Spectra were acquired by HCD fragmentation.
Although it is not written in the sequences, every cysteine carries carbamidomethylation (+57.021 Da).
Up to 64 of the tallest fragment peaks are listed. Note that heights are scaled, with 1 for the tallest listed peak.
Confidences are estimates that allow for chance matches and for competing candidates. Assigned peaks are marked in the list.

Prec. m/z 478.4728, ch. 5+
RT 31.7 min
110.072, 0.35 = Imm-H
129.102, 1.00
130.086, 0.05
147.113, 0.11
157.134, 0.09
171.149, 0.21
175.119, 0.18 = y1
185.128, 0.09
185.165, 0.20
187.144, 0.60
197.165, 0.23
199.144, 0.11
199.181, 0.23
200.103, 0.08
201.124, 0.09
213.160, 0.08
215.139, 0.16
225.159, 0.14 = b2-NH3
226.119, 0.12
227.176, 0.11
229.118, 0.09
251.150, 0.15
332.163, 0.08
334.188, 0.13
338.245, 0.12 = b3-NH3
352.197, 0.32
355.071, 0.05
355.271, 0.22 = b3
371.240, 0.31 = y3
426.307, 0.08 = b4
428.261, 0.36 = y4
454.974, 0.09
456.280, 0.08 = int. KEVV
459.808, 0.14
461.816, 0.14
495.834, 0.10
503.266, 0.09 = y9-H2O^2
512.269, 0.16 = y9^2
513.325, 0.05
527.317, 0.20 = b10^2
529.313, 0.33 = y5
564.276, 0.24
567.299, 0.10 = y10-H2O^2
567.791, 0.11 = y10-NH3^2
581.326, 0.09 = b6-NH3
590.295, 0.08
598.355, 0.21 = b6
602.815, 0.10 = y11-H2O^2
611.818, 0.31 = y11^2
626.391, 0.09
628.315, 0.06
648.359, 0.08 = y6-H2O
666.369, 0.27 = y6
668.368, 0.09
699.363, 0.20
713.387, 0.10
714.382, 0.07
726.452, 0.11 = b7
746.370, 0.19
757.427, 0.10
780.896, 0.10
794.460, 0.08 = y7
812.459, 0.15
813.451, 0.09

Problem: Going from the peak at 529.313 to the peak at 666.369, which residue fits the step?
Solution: gap=137.056; residue=histidine (H); residue mass=137.059

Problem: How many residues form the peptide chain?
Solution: 22 residues.

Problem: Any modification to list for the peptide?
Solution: No reportable modification.

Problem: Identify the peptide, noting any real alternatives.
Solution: KIIAGDKEVVIAQNDKHTGPVR
Chance of being right: 0.99

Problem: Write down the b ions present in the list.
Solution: b3, b4, b6, b7 and b10.